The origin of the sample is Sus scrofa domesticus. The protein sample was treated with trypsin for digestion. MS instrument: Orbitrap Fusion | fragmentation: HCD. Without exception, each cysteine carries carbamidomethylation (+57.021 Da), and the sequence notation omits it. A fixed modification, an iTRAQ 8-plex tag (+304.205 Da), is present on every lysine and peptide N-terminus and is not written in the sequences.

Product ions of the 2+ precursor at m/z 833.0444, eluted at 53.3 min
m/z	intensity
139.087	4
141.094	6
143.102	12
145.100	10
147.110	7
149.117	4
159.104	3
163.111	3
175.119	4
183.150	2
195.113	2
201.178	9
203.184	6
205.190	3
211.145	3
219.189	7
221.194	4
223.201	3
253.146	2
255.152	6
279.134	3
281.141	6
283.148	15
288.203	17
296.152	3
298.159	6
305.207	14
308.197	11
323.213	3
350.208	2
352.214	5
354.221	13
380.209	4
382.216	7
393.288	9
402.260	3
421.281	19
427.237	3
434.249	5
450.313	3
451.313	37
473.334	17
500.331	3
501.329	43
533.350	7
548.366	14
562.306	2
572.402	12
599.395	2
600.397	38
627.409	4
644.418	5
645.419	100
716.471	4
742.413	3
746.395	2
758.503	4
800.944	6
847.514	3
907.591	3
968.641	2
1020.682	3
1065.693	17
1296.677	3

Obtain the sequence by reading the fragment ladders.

The 2+ precursor ion, m/z 833.0444, has neutral mass 1664.074 Da.

y ions: C-terminus first, starting mass water plus a proton (19.018):
y1 451.313: +432.295 = K(+304.21)
y2 548.366: +97.053 = P
y3 645.419: +97.053 = P
y4 758.503: +113.084 = L/I
y6 968.641: +210.138 = perhaps L/I + P (order unknown)
y7 1065.693: +97.052 = P
Whole peptide (MH+) minus the last y ion: 599.39 = an open gap

b series | from N-terminus | start H+ (1.007):
b1 402.260: +401.253 = P with the terminal +304.21
b2 501.329: +99.069 = V
b3 600.397: +99.068 = V
b? 907.591: +307.194 = an open gap
b? 1020.682: +113.091 = L/I
Final b -> MH+ less water: 626.39 = an open gap

These singly charged ions give only part of the sequence: PVVP<210.138>LPPK. L is written for L/I.

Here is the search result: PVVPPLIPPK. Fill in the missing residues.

The gap of 210.138 is PL, calculated 210.137.
Calculated mass 1664.085 Da; observed 1664.074 Da.

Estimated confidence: firm
Labelled peaks: 183.150 is internal PL-CO | 195.113 is internal PP | 211.145 is internal PL | 308.197 is internal PPL | 402.260 is b1 | 421.281 is internal PPLI | 451.313 is y1 | 473.334 is a2 | 501.329 is b2 | 533.350 is y7^2 | 548.366 is y2 | 572.402 is a3 | 600.397 is b3 | 627.409 is y3-H2O | 645.419 is y3 | 758.503 is y4 | 907.591 is b6 | 968.641 is y6 | 1020.682 is b7 | 1065.693 is y7